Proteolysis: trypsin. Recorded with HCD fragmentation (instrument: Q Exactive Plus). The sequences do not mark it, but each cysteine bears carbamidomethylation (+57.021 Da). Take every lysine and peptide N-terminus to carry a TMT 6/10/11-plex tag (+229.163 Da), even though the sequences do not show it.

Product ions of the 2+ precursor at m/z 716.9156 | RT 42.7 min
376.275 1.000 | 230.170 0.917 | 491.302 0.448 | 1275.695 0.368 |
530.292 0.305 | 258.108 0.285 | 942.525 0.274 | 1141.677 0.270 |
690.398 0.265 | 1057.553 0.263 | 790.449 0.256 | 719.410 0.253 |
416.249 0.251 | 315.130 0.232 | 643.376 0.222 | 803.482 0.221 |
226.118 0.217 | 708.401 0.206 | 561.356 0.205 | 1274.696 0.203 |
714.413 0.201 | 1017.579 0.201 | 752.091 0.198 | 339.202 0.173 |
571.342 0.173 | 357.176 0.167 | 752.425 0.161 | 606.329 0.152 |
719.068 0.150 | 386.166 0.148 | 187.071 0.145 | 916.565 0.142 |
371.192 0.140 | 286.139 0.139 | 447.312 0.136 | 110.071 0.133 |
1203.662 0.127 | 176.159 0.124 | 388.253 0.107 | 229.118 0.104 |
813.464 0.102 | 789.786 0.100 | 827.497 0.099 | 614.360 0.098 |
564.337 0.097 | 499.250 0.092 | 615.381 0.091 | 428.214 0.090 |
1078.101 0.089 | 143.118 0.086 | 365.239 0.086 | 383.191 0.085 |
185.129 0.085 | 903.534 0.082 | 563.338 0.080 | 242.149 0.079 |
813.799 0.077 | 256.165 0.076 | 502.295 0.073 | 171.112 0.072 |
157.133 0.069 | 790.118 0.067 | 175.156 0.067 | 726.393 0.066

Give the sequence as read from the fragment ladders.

At charge 2+, a precursor m/z of 716.9156 gives a neutral mass of 1431.817 Da.

Starting from water plus a proton (19.018), the y series reads from the C-terminus:
y1 376.275: +357.257 = K(+229.16)
y2 491.302: +115.027 = D
y3 606.329: +115.027 = D
y4 719.410: +113.081 = L/I
y5 790.449: +71.039 = A
y6 903.534: +113.085 = L/I
y7 1017.579: +114.045 = N
Remaining mass between the last y ion and MH+: 415.24 = W with the terminal +229.16

b ladder, starting at 1.007 for a proton, read from the N-terminus:
b1 416.249: +415.242 = W with the terminal +229.16
b2 530.292: +114.043 = N
b3 643.376: +113.084 = L/I
b4 714.413: +71.037 = A
b5 827.497: +113.084 = L/I
b6 942.525: +115.028 = D
b7 1057.553: +115.028 = D
The whole peptide (MH+ - H2O) lies 357.26 above the last b ion, matching K(+229.16)

Assigned peptide WNLALDDK, theoretical mass 1431.813 Da. The steps do not tell L from I, so the letters chosen there are not shown by the ladders.

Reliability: very strong
Marked peaks: y1 at 376.275 | cleaved tag at 230.170 | y2 at 491.302 | b2 at 530.292 | b6 at 942.525 | b7 at 1057.553 | y5 at 790.449 | y4 at 719.410 | b1 at 416.249 | b3 at 643.376 | p-NH3²⁺ at 708.401 | b4 at 714.413 | y7 at 1017.579 | y3 at 606.329 | a1 at 388.253 | b5 at 827.497 | a3 at 615.381 | y6 at 903.534 | a2 at 502.295